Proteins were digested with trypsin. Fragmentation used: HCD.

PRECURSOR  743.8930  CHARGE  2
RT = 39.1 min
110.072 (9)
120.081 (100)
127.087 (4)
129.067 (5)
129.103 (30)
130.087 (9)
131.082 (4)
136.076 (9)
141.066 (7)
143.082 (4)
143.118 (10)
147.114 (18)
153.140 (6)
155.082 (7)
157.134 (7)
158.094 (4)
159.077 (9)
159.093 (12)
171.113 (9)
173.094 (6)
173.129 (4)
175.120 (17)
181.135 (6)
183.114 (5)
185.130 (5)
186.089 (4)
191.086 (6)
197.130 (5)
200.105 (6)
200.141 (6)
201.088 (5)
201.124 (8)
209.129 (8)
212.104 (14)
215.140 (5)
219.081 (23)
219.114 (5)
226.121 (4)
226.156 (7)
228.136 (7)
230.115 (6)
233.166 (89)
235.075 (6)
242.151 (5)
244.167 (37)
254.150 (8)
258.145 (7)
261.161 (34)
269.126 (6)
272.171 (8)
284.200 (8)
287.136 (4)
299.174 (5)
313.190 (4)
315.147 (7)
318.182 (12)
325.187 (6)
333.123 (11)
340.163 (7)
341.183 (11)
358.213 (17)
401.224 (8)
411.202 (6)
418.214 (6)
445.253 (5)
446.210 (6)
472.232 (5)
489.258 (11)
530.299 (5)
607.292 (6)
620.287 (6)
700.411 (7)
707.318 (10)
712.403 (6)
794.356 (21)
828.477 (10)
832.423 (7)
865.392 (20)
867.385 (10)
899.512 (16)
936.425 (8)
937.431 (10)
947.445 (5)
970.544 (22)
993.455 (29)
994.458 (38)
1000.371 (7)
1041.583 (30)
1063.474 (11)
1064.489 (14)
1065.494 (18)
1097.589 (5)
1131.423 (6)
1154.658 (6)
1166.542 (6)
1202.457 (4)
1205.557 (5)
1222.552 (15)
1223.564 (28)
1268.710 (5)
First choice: M(+15.99)ANIAAAQAVANAVR
Match probability: 0.90
Molecular formula: C61H107N21O20S
Calculated mass: 1485.7722 Da
Error: -0.5 ppm
Backbone bonds with an ion: 9 of 14
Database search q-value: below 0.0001
Measured neutral mass: 1485.771 Da
Order not shown by the fragments: M1-A2, A9-V10, A11-V14
What each peak is: b2-CH4SO = 155.082 | y1-NH3 = 158.094 | y1 = 175.120 | a2 = 191.086 | b2 = 219.081 | b3-CH4SO = 269.126 | b3 = 333.123 | a4 = 418.214 | b4 = 446.210 | y5 = 530.299 | y7 = 700.411 | y8 = 828.477 | y9 = 899.512 | y10 = 970.544 | y11 = 1041.583 | y12 = 1154.658 | y13 = 1268.710